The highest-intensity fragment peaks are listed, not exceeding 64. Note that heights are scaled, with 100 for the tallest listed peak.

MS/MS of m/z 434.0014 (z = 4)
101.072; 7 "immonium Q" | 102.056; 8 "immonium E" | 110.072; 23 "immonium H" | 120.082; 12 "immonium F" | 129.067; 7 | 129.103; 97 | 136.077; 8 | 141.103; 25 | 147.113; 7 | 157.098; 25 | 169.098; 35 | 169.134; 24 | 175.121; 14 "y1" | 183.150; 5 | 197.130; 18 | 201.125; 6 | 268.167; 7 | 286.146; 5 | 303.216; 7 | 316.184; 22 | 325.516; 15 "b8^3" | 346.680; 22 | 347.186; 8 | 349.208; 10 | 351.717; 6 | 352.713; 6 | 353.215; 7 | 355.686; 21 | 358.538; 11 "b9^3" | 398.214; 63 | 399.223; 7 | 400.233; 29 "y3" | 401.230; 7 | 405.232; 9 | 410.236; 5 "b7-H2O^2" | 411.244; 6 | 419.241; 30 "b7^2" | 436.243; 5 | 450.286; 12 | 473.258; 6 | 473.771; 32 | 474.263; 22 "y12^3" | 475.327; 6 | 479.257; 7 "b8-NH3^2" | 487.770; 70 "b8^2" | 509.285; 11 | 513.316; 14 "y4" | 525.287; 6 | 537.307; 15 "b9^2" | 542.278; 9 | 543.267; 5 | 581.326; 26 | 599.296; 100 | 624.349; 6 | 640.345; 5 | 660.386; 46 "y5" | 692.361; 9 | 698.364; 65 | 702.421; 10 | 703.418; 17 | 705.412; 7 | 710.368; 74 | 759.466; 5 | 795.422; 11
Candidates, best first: {"RRVPEAQHVFLPQR": "firm"}
Calculated mass: 1731.9645 Da
Error: +6.9 ppm
Organism: Acididesulfobacillus acetoxydans
Measured neutral mass: 1731.976 Da
Stretches of unproven order: V3-Q7, P12-Q13
Likely co-fragmented peptide: APVGFYGR, charge 2, m/z 433.73; its peaks: 169.10 (b2); 268.17 (b3); 542.28 (y4); 599.30 (y5); 698.36 (y6); 795.42 (y7)

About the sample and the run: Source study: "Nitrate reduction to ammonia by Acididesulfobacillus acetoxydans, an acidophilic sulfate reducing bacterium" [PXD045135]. Species of origin: Acididesulfobacillus acetoxydans. Sample details: strain: DSM 29876; material: cells; medium: anoxic basal medium with glycerol and yeast extract; time: mid-exponential phase; treatment: sulfate as electron acceptor (20 mM sulfate). Proteins were subjected to digestion with trypsin. Fragmentation: HCD; instrument: Orbitrap Exploris 480.